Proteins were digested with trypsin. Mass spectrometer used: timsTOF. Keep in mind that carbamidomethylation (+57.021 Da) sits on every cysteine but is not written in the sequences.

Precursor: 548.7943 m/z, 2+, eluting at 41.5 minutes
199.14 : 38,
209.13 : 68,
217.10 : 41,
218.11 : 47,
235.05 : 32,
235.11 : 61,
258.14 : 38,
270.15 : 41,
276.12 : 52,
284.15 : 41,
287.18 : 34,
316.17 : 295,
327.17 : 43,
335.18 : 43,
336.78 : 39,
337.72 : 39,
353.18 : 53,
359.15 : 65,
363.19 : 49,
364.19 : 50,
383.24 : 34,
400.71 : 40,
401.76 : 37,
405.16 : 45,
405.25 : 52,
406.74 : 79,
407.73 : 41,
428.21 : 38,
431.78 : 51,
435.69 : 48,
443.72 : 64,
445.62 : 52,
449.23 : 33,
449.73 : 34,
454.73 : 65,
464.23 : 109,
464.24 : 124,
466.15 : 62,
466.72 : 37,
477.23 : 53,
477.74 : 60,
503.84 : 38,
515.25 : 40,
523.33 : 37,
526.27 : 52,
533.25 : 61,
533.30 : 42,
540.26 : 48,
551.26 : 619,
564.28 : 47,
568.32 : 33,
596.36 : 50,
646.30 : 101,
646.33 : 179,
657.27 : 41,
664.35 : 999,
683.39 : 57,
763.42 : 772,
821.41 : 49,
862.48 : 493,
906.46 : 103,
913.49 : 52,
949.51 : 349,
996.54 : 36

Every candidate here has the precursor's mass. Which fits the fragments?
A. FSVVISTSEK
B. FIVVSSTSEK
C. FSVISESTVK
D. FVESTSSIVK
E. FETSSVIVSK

Chosen: A (FSVVISTSEK).

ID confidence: almost certain, 99%
Ion assignments:
mz,ion
664.35,y6
763.42,y7
551.26,y5
862.48,y8
949.51,y9
316.17,b3-H2O
646.33,y6-H2O
464.24,y4
533.25,y5-H2O
235.11,b2
363.19,y3
405.16,internal STSE
217.10,b2-H2O
199.14,internal VV
258.14,y2-H2O